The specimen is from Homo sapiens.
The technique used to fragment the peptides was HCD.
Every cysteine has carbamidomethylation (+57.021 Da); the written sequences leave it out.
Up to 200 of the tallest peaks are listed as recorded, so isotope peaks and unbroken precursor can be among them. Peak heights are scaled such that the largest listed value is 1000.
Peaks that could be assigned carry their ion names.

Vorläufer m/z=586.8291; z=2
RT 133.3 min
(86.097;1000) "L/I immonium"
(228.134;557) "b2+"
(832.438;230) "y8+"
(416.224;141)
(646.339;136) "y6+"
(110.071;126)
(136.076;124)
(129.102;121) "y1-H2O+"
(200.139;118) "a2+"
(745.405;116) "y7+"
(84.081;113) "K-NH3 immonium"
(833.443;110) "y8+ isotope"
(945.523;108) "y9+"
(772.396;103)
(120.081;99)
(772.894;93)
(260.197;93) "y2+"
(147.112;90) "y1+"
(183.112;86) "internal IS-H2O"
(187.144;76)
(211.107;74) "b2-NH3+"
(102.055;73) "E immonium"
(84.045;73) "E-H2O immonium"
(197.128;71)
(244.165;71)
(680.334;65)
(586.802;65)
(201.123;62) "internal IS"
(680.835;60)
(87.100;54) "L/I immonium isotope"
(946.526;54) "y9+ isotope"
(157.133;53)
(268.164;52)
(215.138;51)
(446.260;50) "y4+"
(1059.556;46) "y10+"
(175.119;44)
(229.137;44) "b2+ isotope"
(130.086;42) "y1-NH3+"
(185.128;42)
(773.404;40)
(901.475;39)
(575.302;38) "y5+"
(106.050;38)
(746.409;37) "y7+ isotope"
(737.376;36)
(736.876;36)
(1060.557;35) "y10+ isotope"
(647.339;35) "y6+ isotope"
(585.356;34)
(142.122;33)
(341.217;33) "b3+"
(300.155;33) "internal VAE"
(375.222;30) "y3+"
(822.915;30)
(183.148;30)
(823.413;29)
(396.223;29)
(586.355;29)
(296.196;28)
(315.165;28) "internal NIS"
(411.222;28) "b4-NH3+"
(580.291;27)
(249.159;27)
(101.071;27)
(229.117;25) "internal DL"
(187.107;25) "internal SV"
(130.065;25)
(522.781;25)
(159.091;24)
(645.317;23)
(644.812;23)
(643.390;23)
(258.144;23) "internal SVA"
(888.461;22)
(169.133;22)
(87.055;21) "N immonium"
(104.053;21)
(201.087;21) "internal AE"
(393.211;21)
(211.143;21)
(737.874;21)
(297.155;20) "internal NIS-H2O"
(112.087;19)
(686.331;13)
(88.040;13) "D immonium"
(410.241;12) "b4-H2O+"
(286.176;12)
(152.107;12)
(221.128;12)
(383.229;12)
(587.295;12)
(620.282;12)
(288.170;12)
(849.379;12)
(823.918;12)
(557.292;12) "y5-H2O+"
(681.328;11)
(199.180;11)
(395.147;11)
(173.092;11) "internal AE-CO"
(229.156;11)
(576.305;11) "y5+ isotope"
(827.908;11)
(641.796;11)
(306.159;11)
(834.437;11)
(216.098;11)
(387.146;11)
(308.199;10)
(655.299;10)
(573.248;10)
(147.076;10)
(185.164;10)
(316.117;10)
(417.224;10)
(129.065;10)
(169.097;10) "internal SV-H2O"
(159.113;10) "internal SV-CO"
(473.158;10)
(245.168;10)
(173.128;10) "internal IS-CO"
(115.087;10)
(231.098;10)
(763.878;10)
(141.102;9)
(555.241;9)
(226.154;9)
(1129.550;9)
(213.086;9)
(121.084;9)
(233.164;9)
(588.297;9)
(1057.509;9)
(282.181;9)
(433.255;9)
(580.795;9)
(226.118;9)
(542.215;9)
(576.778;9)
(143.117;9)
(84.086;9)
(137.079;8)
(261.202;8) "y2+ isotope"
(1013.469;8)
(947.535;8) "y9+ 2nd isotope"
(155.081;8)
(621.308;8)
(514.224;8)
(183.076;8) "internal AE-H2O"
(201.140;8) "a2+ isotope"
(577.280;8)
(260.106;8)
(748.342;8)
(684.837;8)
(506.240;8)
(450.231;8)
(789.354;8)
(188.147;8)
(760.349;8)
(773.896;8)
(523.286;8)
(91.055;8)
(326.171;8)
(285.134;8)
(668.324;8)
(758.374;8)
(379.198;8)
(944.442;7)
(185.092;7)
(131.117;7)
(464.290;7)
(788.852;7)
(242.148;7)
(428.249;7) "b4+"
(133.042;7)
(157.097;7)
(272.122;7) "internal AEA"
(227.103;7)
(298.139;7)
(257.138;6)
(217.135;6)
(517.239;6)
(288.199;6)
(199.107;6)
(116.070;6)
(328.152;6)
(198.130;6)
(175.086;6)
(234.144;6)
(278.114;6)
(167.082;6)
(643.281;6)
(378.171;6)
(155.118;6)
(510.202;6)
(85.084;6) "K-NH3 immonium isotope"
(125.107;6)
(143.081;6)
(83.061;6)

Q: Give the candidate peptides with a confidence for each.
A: INISVAEADLK, almost certain, 99%